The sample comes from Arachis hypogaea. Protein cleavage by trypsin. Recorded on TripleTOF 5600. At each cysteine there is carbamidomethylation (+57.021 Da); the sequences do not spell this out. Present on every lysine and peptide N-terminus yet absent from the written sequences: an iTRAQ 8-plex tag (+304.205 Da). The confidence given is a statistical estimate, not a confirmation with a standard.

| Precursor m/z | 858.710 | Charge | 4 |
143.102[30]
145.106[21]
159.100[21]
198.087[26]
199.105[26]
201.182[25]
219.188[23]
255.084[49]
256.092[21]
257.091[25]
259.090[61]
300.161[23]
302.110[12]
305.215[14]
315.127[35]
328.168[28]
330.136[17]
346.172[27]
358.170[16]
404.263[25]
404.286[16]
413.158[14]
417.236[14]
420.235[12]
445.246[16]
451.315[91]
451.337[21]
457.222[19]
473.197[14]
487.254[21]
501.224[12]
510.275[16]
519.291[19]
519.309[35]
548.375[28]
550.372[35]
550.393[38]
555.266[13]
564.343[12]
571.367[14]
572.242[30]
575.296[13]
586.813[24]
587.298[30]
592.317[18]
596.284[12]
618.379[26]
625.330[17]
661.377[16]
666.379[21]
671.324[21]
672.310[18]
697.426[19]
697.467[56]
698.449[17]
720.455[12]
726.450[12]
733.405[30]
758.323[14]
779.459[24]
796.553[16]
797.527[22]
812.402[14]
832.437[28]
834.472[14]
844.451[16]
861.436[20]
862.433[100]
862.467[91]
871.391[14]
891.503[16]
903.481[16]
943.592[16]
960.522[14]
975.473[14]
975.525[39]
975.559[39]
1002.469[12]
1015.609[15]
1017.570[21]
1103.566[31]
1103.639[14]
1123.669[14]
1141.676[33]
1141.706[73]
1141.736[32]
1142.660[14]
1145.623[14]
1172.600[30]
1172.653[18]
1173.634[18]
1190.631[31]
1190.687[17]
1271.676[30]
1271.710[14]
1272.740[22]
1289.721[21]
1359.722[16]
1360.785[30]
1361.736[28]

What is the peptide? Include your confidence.
VDVDELQSVAQDWAVEAMPTFVFVK
Estimated probability: 0.99

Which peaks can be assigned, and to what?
{"tag ion": 305.22, "b1": 404.29, "internal PTFV": 445.25, "y1": 451.32, "b2": 519.31, "y2": 550.39, "internal PTFVF": 592.32, "b3": 618.38, "y3": 697.47, "b4": 733.41, "b5-H2O": 844.45, "b5": 862.43, "y5": 943.59, "b6": 975.53, "y7-H2O": 1123.67, "y7": 1141.71, "b8-H2O": 1172.60, "b8": 1190.63, "b9-H2O": 1271.68, "y8": 1272.74}

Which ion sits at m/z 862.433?
mz=862.433; ion=b5; description=the first 5 residues (VDVDE), charge 1+

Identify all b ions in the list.
b1, b2, b3, b4, b5, b6 and b8.